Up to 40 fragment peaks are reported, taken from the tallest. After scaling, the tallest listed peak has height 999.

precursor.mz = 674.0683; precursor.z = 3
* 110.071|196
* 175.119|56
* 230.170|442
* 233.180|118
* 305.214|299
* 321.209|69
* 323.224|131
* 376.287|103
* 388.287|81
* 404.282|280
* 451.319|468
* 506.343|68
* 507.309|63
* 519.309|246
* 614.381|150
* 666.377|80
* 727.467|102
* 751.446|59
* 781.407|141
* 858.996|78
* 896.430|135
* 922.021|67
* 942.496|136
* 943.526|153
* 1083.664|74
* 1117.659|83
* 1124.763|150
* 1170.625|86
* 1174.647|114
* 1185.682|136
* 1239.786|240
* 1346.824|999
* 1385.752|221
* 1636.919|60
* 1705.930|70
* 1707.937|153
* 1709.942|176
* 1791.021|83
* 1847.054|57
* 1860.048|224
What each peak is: 451.32 y1 | 305.21 cleaved tag | 404.28 b1 | 519.31 b2 | 1239.79 y5 | 1124.76 y4 | 781.41 b4 | 896.43 b5 | 376.29 a1 | 666.38 b3 | 506.34 y3^2+ | 751.45 y7^2+
Interpretation: [+304.2071]-VDFDDIQK[+304.2071]K[+304.2071]
Posterior probability: 99%
Elemental formula: C73[13C]21H153N15[15N]6O26 | Theoretical neutral mass: 2019.1822 Da | Precursor error: +0.4 ppm | Bonds covered: 7 of 8 | Source protein: Troponin T, fast skeletal muscle (Tnnt3, Q9QZ47) | Protein positions: 68-76 | Taxon: Mus musculus | Order taken from the database: Q7-K8

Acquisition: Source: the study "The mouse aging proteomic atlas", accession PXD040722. The biological source of the sample is Mus musculus. Conditions of this sample: strain: C57BL/6J; genotype: wild type; mixed in run: ages 6, 15, 24 and 30 months. The proteins were cleaved with trypsin. Measured on Orbitrap Fusion Lumos.